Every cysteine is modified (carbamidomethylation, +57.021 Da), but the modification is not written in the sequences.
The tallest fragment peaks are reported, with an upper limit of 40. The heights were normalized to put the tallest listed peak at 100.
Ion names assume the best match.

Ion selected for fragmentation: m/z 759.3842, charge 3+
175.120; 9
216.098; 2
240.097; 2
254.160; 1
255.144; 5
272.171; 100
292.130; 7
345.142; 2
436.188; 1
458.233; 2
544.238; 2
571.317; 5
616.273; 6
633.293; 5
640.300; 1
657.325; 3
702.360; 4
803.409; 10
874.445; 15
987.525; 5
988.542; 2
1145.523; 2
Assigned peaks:
y1	175.120
TN internal	216.098
y2-18	254.160
y2-17	255.144
y2	272.171
b3	292.130
TNE internal	345.142
y4	458.233
y5	571.317
b6-17	616.273
b6	633.293
y6	702.360
y7	803.409
y8	874.445
y9	987.525
Putative peptide: GAYQNVLATNEQIATMIADPR, 99%
PTMs: none
Error: +1.8 ppm
Share of listed intensity explained: 93%
Backbone bonds with an ion: 10 of 20
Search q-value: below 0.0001
Precursor neutral mass: 2275.131 Da
Order taken from the database: G1-Y3, Q4-V6, L7-Q12, A18-D19

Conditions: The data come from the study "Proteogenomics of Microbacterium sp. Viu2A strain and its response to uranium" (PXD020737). This sample is of Microbacterium sp. origin. The digesting enzyme was trypsin. Spectrometer: Q Exactive HF.